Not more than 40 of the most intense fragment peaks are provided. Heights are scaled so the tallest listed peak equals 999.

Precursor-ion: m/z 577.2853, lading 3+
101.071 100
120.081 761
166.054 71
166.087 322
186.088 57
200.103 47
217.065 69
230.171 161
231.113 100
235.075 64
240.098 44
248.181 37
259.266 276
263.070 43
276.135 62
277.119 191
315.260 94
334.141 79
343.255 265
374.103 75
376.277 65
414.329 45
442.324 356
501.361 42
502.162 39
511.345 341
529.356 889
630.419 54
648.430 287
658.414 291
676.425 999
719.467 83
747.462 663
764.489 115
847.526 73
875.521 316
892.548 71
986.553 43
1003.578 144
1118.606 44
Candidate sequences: {"(tmt)-LVSFAEQNM(ox)GGGQF": "95%"}
Modified residues: a TMT 6/10/11-plex tag on the N-terminus and oxidation on M9
Formula: C73[13C]4H117N18[15N]O24S
Precursor mass error: -0.2 ppm
Share of listed intensity explained: 78%
Bonds covered: 7 of 13
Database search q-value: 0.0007
Source protein: Alpha type acid-soluble spore protein SspA (sspA, A0A0D1LBP7)
Species: Bacillus subtilis
Order not shown by the fragments: E6-N8, M9-Q13
Matched peaks:
166.09 y1
343.26 b1
442.32 b2
529.36 b3
676.43 b4
747.46 b5
1118.61 b8
276.14 y2-H2O
277.12 y2-NH3
334.14 y3-NH3
511.35 b3-H2O
658.41 b4-H2O
986.55 b7-H2O
315.26 a1
414.33 a2
501.36 a3
648.43 a4
719.47 a5
186.09 int. GQ
101.07 immonium Q
120.08 immonium F
230.17 intact tag

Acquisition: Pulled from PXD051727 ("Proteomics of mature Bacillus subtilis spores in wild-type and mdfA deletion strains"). The sample is from Bacillus subtilis PY79. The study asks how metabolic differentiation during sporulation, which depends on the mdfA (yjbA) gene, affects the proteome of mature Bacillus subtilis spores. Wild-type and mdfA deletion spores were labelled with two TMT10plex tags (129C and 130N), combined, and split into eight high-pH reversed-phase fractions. Conditions of this sample: strain: PY79; material: mature spores; extract: high pH reversed-phase peptide fraction; fraction: 5. The proteins were cleaved with trypsin. Source instrument: Orbitrap Fusion.